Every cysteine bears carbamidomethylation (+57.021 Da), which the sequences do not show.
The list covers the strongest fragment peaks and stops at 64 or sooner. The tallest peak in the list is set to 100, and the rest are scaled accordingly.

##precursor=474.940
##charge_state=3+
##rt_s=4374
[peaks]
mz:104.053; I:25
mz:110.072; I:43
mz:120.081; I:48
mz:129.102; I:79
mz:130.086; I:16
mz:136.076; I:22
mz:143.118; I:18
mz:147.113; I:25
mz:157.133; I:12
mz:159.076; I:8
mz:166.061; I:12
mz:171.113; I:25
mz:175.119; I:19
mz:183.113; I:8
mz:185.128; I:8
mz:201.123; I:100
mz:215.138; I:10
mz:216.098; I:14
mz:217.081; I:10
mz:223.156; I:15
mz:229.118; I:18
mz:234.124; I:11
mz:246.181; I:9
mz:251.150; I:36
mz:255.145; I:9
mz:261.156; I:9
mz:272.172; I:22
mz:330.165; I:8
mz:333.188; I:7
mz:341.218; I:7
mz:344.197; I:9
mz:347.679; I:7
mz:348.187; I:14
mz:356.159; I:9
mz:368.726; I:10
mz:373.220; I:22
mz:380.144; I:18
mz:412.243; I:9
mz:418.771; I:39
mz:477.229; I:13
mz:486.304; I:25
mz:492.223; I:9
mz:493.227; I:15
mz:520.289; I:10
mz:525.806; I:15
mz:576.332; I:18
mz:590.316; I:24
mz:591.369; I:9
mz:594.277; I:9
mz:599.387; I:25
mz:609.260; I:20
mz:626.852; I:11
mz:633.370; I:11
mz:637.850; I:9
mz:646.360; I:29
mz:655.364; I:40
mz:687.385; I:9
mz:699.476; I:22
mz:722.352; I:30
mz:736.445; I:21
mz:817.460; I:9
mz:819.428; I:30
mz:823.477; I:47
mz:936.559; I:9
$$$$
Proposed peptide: IGTTNISHLLTPR (confidence 0.99)
Calculated mass: 1421.7991 Da
Matched intensity: 32%
From protein: Dimethylglycine dehydrogenase, mitochondrial (NEMVEDRAFT_v1g243380, A7S7H8)
Observed mass: 1421.798 Da
Residues whose order the peaks leave open: T3-N5
Explained peaks: 110.072 is Imm-H | 143.118 is a2 | 171.113 is b2 | 175.119 is y1 | 255.145 is y2-NH3 | 272.172 is y2 | 368.726 is y6++ | 373.220 is y3 | 412.243 is y7++ | 486.304 is y4 | 525.806 is b10++ | 599.387 is y5 | 626.852 is y11++ | 646.360 is y12-H2O++ | 655.364 is y12++ | 736.445 is y6 | 823.477 is y7 | 936.559 is y8

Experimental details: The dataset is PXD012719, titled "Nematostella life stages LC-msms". Biological source: Nematostella vectensis. The digesting enzyme was trypsin. Instrument = Q Exactive; fragmentation = HCD.